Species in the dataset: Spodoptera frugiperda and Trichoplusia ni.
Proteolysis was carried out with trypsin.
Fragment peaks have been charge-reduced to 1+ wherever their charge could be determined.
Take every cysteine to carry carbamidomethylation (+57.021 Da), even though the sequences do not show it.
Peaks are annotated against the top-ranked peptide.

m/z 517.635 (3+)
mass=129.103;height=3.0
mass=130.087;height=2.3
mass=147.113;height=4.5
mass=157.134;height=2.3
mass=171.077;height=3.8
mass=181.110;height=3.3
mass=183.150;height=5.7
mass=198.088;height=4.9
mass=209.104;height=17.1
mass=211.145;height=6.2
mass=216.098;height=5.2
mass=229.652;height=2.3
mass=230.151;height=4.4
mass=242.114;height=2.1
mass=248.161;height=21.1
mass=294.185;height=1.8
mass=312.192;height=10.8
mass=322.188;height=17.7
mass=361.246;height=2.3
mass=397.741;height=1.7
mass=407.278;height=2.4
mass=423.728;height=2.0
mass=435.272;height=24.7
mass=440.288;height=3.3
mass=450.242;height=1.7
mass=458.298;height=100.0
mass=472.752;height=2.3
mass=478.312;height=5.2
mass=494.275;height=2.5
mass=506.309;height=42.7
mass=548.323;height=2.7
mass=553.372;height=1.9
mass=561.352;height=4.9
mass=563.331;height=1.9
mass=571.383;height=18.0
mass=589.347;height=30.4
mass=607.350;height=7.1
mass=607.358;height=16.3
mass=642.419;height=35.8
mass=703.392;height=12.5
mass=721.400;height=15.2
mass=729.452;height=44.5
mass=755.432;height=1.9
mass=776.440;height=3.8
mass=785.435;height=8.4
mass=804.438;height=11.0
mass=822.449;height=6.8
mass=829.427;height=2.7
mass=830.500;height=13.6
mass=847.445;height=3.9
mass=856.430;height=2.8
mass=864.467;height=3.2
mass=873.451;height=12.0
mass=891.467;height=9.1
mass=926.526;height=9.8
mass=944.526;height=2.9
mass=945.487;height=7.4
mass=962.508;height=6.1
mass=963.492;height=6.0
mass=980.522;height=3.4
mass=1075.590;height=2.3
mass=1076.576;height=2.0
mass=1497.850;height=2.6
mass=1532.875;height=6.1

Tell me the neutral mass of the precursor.
It is 1549.883 Da, since (m/z − 1.00728) × 3 gives that value.

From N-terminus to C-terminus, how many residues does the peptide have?
The peptide has 15 residues.

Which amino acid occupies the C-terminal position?
K, that is, lysine.

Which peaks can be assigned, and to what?
y_1-H2O	129.103
y_1-NH3	130.087
y_1	147.113
a_2	181.110
internal IP-CO	183.150
internal TN-H2O	198.088
b_2	209.104
internal IP	211.145
internal TN	216.098
y_4^2	229.652
y_2-H2O	230.151
y_2	248.161
internal PIT	312.192
b_3	322.188
y_3	361.246
a_4	407.278
b_4	435.272
y_4-H2O	440.288
y_4	458.298
a_5	478.312
b_5	506.309
y_5-H2O	553.372
y_5	571.383
b_6-H2O	589.347
b_6	607.358
y_6	642.419
b_7-H2O	703.392
b_7	721.400
y_7	729.452
b_8-H2O	804.438
b_8	822.449
y_8	830.500
b_9-H2O	891.467
y_9-H2O	926.526
b_10-H2O	962.508
b_10-NH3	963.492
b_10	980.522
b_11-H2O	1075.590
b_11-NH3	1076.576

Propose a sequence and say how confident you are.
HAILATNTSAIPITK, probability 0.99

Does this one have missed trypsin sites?
Zero missed sites.

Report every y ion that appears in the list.
y1, y2, y3, y4, y5, y6, y7 and y8.